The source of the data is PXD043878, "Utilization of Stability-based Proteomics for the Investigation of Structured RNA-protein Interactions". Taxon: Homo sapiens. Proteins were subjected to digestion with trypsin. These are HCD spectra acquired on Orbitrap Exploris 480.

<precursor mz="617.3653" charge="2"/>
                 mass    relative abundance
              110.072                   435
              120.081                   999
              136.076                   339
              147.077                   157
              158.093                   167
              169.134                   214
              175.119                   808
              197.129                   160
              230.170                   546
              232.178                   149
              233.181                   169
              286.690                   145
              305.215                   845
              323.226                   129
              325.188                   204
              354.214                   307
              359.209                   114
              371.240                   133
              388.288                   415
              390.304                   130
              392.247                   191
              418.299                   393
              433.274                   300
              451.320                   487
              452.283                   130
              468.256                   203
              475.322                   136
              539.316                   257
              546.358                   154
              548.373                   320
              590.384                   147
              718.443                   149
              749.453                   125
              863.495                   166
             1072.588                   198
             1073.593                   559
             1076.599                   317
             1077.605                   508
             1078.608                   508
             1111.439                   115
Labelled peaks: 120.081 -> immonium F, 158.093 -> y1-NH3, 175.119 -> y1, 305.215 -> whole tag, 325.188 -> internal PLN, 354.214 -> y3-NH3, 371.240 -> y3, 452.283 -> b1, 468.256 -> y4-NH3, 539.316 -> b2, 749.453 -> b4, 863.495 -> b5
Peptide candidates:
1. [TMTpro]-FSPLNPVR (confidence 0.99)
Mods: a TMTpro tag on the N-terminus
Elemental formula: C51[13C]7H93N13[15N]2O14
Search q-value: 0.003
Neutral mass: 1232.716 Da
Specificity: one end was not made by the enzyme
Order not fixed by the main ion series: P3-L4, P6-V7